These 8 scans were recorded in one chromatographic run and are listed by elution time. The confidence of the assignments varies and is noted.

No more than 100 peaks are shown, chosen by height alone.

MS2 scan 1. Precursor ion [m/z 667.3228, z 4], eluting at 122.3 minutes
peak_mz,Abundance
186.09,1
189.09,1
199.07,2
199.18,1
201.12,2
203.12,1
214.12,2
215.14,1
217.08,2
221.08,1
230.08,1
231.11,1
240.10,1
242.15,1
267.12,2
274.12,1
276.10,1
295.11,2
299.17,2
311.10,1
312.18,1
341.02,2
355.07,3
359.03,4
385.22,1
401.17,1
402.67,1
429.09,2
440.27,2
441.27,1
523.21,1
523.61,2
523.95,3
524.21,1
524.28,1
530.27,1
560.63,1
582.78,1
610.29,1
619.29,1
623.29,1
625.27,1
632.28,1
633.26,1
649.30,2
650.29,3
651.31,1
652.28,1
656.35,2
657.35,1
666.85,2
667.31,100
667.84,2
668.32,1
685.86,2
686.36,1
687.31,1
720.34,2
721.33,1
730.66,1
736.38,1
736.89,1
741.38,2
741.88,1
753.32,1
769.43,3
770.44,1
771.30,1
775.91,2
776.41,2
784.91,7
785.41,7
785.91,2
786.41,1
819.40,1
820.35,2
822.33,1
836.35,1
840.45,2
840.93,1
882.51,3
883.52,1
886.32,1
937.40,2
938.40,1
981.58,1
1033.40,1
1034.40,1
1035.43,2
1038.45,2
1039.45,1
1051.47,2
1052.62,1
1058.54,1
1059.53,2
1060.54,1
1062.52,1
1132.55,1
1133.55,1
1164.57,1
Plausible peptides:
#1 VNYM(+15.99)QTSEQPTGTC(+57.02)AVLLTDKHR picked at isotope +1 (98%)
Mods: oxidation on M4 and carbamidomethylation on C14 | Elemental formula: C111H181N33O39S2 | Share of listed intensity explained: 23% | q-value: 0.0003 | Precursor neutral mass: 2665.262 Da (M+1 peak)
Identified fragments: 214.12 [b2] | 312.18 [y2] | 385.22 [y6++] | 440.27 [y3] | 441.27 [y3 isotope] | 523.61 [y14+++] | 523.95 [y14+++ isotope] | 524.21 [b4] | 524.28 [y14+++ 2nd isotope] | 652.28 [b5] | 656.35 [y5] | 657.35 [y5 isotope] | 685.86 [y12++] | 686.36 [y12++ isotope] | 736.38 [y13++] | 736.89 [y13++ isotope] | 753.32 [b6] | 769.43 [y6] | 770.44 [y6 isotope] | 775.91 [y14-H2O++] | 776.41 [y14-H2O++ isotope] | 784.91 [y14++] | 785.41 [y14++ isotope] | 785.91 [y14++ 2nd isotope] | 786.41 [y14++ 3rd isotope] | 822.33 [b7-H2O] | 882.51 [y7] | 883.52 [y7 isotope] | 981.58 [y8] | 1052.62 [y9] | 1062.52 [y19-H2O++]

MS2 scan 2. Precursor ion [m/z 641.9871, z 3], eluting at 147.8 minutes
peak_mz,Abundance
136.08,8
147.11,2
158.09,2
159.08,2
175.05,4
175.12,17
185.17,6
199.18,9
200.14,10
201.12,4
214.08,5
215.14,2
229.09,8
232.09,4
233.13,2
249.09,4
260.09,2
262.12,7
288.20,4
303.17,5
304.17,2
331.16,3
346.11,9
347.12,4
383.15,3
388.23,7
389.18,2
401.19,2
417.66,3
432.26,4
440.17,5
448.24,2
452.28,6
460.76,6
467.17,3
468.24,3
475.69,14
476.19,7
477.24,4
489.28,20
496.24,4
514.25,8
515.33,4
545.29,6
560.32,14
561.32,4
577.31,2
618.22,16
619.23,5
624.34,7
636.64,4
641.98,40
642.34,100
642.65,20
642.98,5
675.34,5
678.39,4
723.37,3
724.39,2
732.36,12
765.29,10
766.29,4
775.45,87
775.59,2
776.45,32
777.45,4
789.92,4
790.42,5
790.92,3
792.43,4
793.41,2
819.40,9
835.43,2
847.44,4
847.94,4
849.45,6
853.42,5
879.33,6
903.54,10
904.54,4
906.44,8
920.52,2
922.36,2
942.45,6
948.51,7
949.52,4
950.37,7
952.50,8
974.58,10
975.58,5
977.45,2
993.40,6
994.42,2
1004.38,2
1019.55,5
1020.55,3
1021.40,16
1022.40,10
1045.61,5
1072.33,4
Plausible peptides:
#1 M(+15.99)TN(-17.03)GSQFNAAKPYQIVR (75%)
Precursor neutral mass: 1922.939 Da
Identified fragments: 136.08 [imm(Y)] | 158.09 [y1-NH3] | 175.12 [y1] | 200.14 [int. AK] | 249.09 [b2] | 262.12 [int. FN] | 346.11 [b3] | 388.23 [y6++] | 389.18 [int. PYQ] | 452.28 [y7++] | 515.33 [y4] | 618.22 [b6] | 619.23 [b6 isotope] | 641.98 [parent+++] | 678.39 [y5] | 765.29 [b7] | 766.29 [b7 isotope] | 775.45 [y6] | 776.45 [y6 isotope] | 777.45 [y6 2nd isotope] | 789.92 [y14++] | 790.42 [y14++ isotope] | 790.92 [y14++ 2nd isotope] | 879.33 [b8] | 903.54 [y7] | 904.54 [y7 isotope] | 950.37 [b9] | 974.58 [y8] | 975.58 [y8 isotope] | 993.40 [a10] | 1004.38 [b10-NH3] | 1021.40 [b10] | 1022.40 [b10 isotope] | 1045.61 [y9]

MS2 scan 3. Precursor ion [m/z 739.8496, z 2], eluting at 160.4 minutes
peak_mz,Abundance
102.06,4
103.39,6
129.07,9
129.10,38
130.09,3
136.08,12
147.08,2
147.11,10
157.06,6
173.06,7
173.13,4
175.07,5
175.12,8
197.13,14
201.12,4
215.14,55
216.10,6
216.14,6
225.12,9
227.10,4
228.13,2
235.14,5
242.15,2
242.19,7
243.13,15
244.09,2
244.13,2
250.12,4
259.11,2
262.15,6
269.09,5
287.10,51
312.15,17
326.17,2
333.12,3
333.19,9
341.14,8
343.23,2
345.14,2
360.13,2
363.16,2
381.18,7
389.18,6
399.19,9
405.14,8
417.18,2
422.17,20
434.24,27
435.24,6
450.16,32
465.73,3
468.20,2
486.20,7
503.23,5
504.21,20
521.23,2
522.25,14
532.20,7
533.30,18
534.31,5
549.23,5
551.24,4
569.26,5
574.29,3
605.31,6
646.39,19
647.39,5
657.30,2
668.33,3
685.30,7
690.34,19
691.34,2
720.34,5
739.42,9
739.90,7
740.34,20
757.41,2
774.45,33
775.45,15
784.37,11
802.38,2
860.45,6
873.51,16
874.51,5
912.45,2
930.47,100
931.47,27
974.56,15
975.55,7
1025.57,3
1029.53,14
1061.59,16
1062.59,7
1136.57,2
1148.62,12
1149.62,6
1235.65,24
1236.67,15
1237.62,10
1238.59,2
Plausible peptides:
#1 N(+0.98)GNYVPLDC(+57.02)QAVK (95%)
Mods: deamidation on N1 and carbamidomethylation on C9 | Elemental formula: C63H99N17O22S | Share of listed intensity explained: 35% | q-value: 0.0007 | Precursor neutral mass: 1477.685 Da
Identified fragments: 129.10 [y1-H2O] | 130.09 [y1-NH3] | 136.08 [imm(Y)] | 147.11 [y1] | 173.06 [b2] | 259.11 [a3] | 269.09 [b3-H2O] | 287.10 [b3] | 326.17 [int. PLD] | 360.13 [int. C(+57.02)QA] | 422.17 [a4] | 450.16 [b4] | 465.73 [y8++] | 486.20 [int. PLDC(+57.02)] | 521.23 [a5] | 532.20 [b5-NH3] | 549.23 [b5] | 605.31 [y5] | 685.30 [int. PLDC(+57.02)QA] | 720.34 [y6] | 930.47 [y8] | 931.47 [y8 isotope] | 1029.53 [y9]

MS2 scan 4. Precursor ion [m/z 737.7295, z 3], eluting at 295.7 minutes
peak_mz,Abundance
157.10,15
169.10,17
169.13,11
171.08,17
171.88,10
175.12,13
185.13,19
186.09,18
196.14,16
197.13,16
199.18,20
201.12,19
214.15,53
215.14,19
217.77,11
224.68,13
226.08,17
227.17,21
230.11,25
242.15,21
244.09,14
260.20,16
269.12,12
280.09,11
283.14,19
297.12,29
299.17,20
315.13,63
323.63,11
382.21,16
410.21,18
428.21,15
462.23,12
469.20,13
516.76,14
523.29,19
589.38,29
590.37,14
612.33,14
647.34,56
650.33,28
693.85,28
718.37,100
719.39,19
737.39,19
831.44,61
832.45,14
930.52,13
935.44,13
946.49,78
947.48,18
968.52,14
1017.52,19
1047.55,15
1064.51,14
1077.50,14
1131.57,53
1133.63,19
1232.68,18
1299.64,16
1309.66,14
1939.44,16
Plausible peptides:
#1 ENALILAVSPANADLANSDALK picked at isotope +1 (99%)
Mods: none | Elemental formula: C95H160N26O34 | Share of listed intensity explained: 58% | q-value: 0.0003 | Precursor neutral mass: 2210.167 Da (M+1 peak)
Identified fragments: 169.10 [int. PA] | 185.13 [int. AL] | 186.09 [int. NA] | 199.18 [int. LI-CO] | 226.08 [b2-H2O] | 227.17 [int. LI] | 244.09 [b2] | 260.20 [y2] | 283.14 [int. PAN] | 297.12 [b3-H2O] | 299.17 [int. NAL] | 315.13 [b3] | 410.21 [b4-H2O] | 428.21 [b4] | 469.20 [int. PANAD] | 523.29 [b5-H2O] | 647.34 [y6] | 650.33 [y13++] | 693.85 [y14++] | 718.37 [y7] | 831.44 [y8] | 832.45 [y8 isotope] | 946.49 [y9] | 947.48 [y9 isotope] | 1017.52 [y10] | 1131.57 [y11] | 1299.64 [y13]

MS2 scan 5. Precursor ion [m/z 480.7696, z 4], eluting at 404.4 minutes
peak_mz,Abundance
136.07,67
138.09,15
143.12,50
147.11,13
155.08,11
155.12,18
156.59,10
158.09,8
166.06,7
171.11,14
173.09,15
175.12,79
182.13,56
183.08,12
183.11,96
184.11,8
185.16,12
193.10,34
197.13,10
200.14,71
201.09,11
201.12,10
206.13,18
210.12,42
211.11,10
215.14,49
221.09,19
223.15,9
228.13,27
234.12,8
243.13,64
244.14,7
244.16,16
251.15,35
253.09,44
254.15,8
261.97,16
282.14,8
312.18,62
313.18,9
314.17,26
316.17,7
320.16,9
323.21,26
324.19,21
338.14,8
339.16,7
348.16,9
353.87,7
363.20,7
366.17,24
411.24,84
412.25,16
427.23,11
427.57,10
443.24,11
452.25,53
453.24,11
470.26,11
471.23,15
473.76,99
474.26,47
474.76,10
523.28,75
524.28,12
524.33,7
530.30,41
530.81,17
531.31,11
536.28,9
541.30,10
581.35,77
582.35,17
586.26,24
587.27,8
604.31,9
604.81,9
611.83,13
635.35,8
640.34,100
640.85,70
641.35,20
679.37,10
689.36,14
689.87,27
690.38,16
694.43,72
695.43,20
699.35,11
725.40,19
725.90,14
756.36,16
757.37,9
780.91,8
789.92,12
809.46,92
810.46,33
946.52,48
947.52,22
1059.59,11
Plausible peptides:
#1 QVLEAVGYLHDIGIVHR picked at isotope +1 (99%)
Mods: none | Elemental formula: C87H139N25O24 | Share of listed intensity explained: 80% | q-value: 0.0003 | Precursor neutral mass: 1919.049 Da (M+1 peak)
Identified fragments: 136.07 [imm(Y)] | 143.12 [int. AV-CO] | 156.59 [y2++] | 158.09 [y1-NH3] | 171.11 [int. AV] | 173.09 [int. EA-CO] | 175.12 [y1] | 183.08 [int. EA-H2O] | 193.10 [int. GY-CO] | 200.14 [a2] | 201.09 [int. EA] | 206.13 [y3++] | 210.12 [b2-H2O] | 211.11 [b2-NH3] | 215.14 [int. LE-CO] | 221.09 [int. GY] | 223.15 [int. LH-CO] | 228.13 [b2] | 243.13 [int. LE] | 244.14 [int. LE isotope] | 251.15 [int. LH] | 253.09 [int. HD] | 312.18 [y2] | 313.18 [y2 isotope] | 314.17 [int. LEA] | 316.17 [y8+++] | 320.16 [int. VGY] | 323.21 [b3-H2O] | 324.19 [b3-NH3] | 353.87 [y9+++] | 366.17 [int. LHD] | 411.24 [y3] | 412.25 [y3 isotope] | 427.23 [y11+++] | 427.57 [y11+++ isotope] | 452.25 [b4-H2O] | 470.26 [b4] | 471.23 [int. GYLH] | 473.76 [y8++] | 474.26 [y8++ isotope] | 474.76 [y8++ 2nd isotope] | 523.28 [b5-H2O] | 530.30 [y9++] | 530.81 [y9++ isotope] | 531.31 [y9++ 2nd isotope] | 541.30 [b5] | 581.35 [y5] | 582.35 [y5 isotope] | 604.31 [b11-H2O++] | 604.81 [b11-H2O++ isotope] | 611.83 [y10++] | 640.34 [y11++] | 640.85 [y11++ isotope] | 641.35 [y11++ 2nd isotope] | 679.37 [b7-H2O] | 689.36 [b13-H2O++] | 694.43 [y6] | 695.43 [y6 isotope] | 725.40 [y13++] | 725.90 [y13++ isotope] | 780.91 [y14-H2O++] | 789.92 [y14++] | 809.46 [y7] | 810.46 [y7 isotope] | 946.52 [y8] | 947.52 [y8 isotope]

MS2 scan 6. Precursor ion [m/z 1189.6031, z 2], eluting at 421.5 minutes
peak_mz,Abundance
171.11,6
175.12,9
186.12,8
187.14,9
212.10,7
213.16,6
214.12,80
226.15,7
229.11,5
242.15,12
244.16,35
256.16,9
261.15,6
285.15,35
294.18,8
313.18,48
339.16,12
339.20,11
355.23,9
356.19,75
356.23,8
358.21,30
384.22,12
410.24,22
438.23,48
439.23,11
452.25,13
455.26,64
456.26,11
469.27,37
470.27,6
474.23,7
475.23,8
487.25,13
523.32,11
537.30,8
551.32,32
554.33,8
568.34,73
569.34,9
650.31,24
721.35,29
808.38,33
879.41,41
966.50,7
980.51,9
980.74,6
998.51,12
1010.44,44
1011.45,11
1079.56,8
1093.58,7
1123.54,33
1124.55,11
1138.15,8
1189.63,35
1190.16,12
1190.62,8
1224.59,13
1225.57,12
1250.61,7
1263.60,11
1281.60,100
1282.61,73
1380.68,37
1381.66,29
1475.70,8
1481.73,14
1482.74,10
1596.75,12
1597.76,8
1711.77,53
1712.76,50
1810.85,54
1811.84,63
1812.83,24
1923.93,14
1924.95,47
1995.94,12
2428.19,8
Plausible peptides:
#1 VNVAAIVN(+0.98)DTVGTLMASAYENPK (99%)
Mods: deamidation on N8 | Elemental formula: C103H168N26O36S | Share of listed intensity explained: 76% | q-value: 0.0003 | Precursor neutral mass: 2377.192 Da
Identified fragments: 171.11 [int. VA] | 186.12 [a2] | 212.10 [int. NP] | 213.16 [int. IV] | 214.12 [b2] | 226.15 [y2-H2O] | 242.15 [int. VAA] | 244.16 [y2] | 256.16 [int. AAI] | 285.15 [int. NVA] | 313.18 [b3] | 355.23 [int. VAAI] | 356.19 [int. NVAA] | 356.23 [a4] | 358.21 [y3] | 384.22 [b4] | 438.23 [b5-NH3] | 439.23 [b5-NH3 isotope] | 455.26 [b5] | 456.26 [b5 isotope] | 487.25 [y4] | 551.32 [b6-NH3] | 568.34 [b6] | 569.34 [b6 isotope] | 650.31 [y5] | 721.35 [y6] | 808.38 [y7] | 879.41 [y8] | 980.51 [b10-H2O] | 998.51 [b10] | 1010.44 [y9] | 1011.45 [y9 isotope] | 1079.56 [b11-H2O] | 1123.54 [y10] | 1124.55 [y10 isotope] | 1224.59 [y11] | 1263.60 [y12-H2O] | 1281.60 [y12] | 1282.61 [y12 isotope] | 1380.68 [y13] | 1481.73 [y14] | 1482.74 [y14 isotope] | 1596.75 [y15] | 1597.76 [y15 isotope] | 1711.77 [y16] | 1810.85 [y17] | 1811.84 [y17 isotope] | 1812.83 [y17 2nd isotope] | 1923.93 [y18]

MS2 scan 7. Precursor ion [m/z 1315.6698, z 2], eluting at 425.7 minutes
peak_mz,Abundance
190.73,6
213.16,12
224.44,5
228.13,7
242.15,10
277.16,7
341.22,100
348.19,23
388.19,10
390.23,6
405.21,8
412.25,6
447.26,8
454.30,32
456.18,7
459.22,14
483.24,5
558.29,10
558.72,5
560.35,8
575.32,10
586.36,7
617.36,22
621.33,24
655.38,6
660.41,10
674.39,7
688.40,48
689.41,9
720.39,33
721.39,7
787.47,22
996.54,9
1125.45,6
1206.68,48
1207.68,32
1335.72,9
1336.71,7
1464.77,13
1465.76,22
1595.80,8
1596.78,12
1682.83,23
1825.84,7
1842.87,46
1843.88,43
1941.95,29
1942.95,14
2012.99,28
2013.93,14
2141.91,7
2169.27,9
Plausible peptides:
#1 LVQLYAVC(+57.02)SMEEPIYIVTELMK picked at isotope +1 (99%)
Mods: carbamidomethylation on C8 | Elemental formula: C119H193N25O35S3 | Share of listed intensity explained: 82% | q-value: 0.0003 | Precursor neutral mass: 2629.325 Da (M+1 peak)
Identified fragments: 213.16 [b2] | 228.13 [int. VQ] | 242.15 [int. QL] | 277.16 [int. LY] | 341.22 [b3] | 348.19 [int. LYA] | 405.21 [int. QLY] | 447.26 [int. LYAV] | 454.30 [b4] | 586.36 [int. PIYIV] | 617.36 [b5] | 621.33 [y5] | 660.41 [a6] | 688.40 [b6] | 689.41 [b6 isotope] | 720.39 [y6] | 721.39 [y6 isotope] | 787.47 [b7] | 996.54 [y8] | 1206.68 [y10] | 1207.68 [y10 isotope] | 1335.72 [y11] | 1464.77 [y12] | 1465.76 [y12 isotope] | 1595.80 [y13] | 1682.83 [y14] | 1825.84 [y15-NH3] | 1842.87 [y15] | 1843.88 [y15 isotope] | 1941.95 [y16] | 1942.95 [y16 isotope] | 2012.99 [y17]

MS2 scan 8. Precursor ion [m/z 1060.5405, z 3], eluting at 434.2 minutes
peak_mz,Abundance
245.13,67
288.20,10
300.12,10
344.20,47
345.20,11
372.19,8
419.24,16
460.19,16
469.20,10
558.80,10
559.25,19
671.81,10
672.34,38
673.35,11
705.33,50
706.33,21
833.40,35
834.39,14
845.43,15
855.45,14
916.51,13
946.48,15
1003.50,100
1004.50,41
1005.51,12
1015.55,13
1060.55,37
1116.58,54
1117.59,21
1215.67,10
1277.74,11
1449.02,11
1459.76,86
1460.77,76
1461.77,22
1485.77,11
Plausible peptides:
#1 MGAEAVLSLLESTVDTTPFVIGLQGNDMIR picked at isotope +2 (90%)
Mods: none | Elemental formula: C138H229N35O46S2 | Share of listed intensity explained: 81% | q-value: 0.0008 | Precursor neutral mass: 3178.600 Da (M+2 peak)
Identified fragments: 245.13 [int. PF] | 288.20 [y2] | 344.20 [int. PFV] | 345.20 [int. PFV isotope] | 419.24 [y3] | 460.19 [b5] | 558.80 [y10++] | 559.25 [b6] | 672.34 [b7] | 705.33 [y6] | 706.33 [y6 isotope] | 833.40 [y7] | 946.48 [y8] | 1003.50 [y9] | 1004.50 [y9 isotope] | 1005.51 [y9 2nd isotope] | 1116.58 [y10] | 1117.59 [y10 isotope] | 1215.67 [y11] | 1459.76 [y13] | 1460.77 [y13 isotope] | 1461.77 [y13 2nd isotope]

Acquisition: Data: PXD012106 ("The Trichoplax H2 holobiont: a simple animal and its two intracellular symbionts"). Sample organism: Trichoplax sp. H2. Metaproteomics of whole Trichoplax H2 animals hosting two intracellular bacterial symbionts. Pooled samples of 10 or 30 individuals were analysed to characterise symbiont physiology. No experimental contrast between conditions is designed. Recorded for this sample: material: whole animals. Proteolysis: trypsin. These are HCD spectra acquired on Q Exactive.